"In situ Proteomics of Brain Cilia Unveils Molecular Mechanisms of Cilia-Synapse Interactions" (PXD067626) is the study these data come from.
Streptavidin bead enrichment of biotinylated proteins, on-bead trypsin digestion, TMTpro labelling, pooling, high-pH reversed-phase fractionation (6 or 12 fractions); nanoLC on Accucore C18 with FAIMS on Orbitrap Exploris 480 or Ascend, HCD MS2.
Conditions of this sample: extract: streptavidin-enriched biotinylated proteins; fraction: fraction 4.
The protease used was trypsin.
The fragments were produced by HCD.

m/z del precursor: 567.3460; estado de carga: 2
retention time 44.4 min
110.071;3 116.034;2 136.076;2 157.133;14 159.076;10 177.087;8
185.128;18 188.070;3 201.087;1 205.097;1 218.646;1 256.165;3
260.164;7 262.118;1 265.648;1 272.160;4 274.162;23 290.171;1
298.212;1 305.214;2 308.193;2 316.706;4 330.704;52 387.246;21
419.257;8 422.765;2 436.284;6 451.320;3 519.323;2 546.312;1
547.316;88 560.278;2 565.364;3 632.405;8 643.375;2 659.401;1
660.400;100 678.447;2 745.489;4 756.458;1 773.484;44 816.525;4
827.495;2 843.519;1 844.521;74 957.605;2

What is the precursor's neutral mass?
(m/z − 1.00728) × 2 = 1132.677 Da.

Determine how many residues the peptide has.
It contains 8 residues.

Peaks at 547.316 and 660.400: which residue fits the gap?
The residue mass of leucine or isoleucine (L/I) is 113.084, which matches the gap of 113.084.

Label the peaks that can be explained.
{"y2 +AS": 177.087, "y3 +I": 290.171, "b1 +(tmtpro)-N": 419.257, "b2 +Q": 547.316, "b3 +L": 660.400, "b4 +L": 773.484, "b5 +A": 844.521, "b6 +I": 957.605, "y2-H2O": 159.076, "y3-H2O": 272.160, "b3-NH3": 643.375, "b4-NH3": 756.458, "b5-NH3": 827.495, "a2": 519.323, "a3": 632.405, "a4": 745.489, "a5": 816.525, "int. LA-CO": 157.133, "int. LA": 185.128, "int. AIA": 256.165, "int. LLA": 298.212, "whole tag": 305.214}

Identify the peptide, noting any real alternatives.
(tmtpro)-NQLLAIAS (near certain, 99%)